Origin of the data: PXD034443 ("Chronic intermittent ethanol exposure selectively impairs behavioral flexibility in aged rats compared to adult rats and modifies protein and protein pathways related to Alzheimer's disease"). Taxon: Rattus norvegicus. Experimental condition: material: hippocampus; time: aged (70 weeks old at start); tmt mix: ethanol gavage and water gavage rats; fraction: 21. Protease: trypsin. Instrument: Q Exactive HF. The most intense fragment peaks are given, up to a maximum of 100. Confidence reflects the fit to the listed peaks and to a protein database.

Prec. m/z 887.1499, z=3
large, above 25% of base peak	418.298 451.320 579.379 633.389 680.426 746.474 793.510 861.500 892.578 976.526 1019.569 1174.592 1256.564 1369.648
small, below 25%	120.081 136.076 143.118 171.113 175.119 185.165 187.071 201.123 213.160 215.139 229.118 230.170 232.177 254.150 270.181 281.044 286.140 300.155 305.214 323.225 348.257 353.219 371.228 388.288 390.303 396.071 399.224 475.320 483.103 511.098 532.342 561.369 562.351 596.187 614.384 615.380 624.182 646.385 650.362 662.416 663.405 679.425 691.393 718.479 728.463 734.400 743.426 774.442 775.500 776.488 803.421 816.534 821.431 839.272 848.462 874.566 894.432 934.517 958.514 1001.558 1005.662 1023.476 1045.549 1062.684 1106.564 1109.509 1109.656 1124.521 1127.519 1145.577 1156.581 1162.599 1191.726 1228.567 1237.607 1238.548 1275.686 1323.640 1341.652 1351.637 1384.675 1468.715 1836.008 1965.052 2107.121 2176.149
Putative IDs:
1. (tmtpro)-LGGTIDDC(triox)ELVEGLVLTQK(tmtpro), strong
Modified residues: a TMTpro tag on the N-terminus, trioxidation on C8 and a TMTpro tag on K19 | Molecular formula: C102[13C]14H197N23[15N]4O40S | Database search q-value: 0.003 | Protein match: T-complex protein 1 subunit delta (Cct4, Q7TPB1) | Protein's organism: Rattus norvegicus | Precursor neutral mass: 2658.428 Da | Order not shown by the fragments: none
Ion assignments: 143.12 [int. GL-CO], 171.11 [int. GL], 185.17 [int. LV-CO], 187.07 [int. EG], 201.12 [int. ID-CO], 213.16 [int. LV], 215.14 [int. TI], 229.12 [int. ID], 270.18 [int. GLV], 281.04 [int. C(triox)E], 286.14 [int. VEG], 300.16 [int. EGL], 305.21 [intact tag], 390.30 [a_1], 396.07 [int. DC(triox)E], 399.22 [int. LVEG], 418.30 [b_1], 451.32 [y_1], 475.32 [b_2], 511.10 [int. DDC(triox)E], 532.34 [b_3], 561.37 [y_2-H2O], 562.35 [y_2-NH3], 579.38 [y_2], 615.38 [b_4-H2O], 633.39 [b_4], 662.42 [y_3-H2O], 663.41 [y_3-NH3], 680.43 [y_3], 718.48 [a_5], 728.46 [b_5-H2O], 746.47 [b_5], 775.50 [y_4-H2O], 776.49 [y_4-NH3], 793.51 [y_4], 861.50 [b_6], 874.57 [y_5-H2O], 892.58 [y_5], 958.51 [b_7-H2O], 976.53 [b_7], 1005.66 [y_6], 1062.68 [y_7], 1109.51 [b_8-H2O], 1127.52 [b_8], 1191.73 [y_8], 1228.57 [a_9], 1238.55 [b_9-H2O], 1256.56 [b_9], 1341.65 [a_10], 1351.64 [b_10-H2O], 1369.65 [b_10], 1468.72 [b_11]